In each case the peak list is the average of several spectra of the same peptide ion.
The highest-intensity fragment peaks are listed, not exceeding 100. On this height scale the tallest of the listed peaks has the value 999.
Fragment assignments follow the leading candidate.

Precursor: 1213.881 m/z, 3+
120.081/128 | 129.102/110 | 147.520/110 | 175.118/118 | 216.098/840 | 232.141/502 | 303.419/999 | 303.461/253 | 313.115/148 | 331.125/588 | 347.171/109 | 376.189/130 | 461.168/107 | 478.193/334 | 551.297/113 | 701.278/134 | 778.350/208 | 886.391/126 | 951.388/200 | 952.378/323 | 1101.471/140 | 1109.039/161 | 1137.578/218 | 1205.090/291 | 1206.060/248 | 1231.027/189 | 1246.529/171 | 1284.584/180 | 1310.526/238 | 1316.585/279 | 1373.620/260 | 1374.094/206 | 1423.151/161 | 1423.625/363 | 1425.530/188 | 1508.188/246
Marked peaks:
ion	m/z
y1 +R	175.118
y2 +G	232.141
y3 +N[+0.9840]	347.171
y9	952.378
y13	1310.526
y14 +N[+0.9840]	1425.530
y18^2	951.388
y23^2	1231.027
y26^2 +DGL	1373.620
y27^2 +V	1423.151
y29^2 +GL	1508.188
b2 +NT	216.098
b3 +D	331.125
b4 +F	478.193
y13-CH4SO	1246.529
b3-H2O	313.115
b4-NH3	461.168
b7-NH3	778.350
b13-NH3	1423.625
imm. F	120.081
Likeliest peptide: NTDFFGLVDGLNFAVQYQGKN[+0.9840]GSVDGEGM[+15.9949]TNN[+0.9840]GR, good, 90%
Chemical formula: C155H231N43O57S
Theoretical neutral mass: 3638.6220 Da

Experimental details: Sample organism: Escherichia coli. For these spectra the fragmentation method was HCD.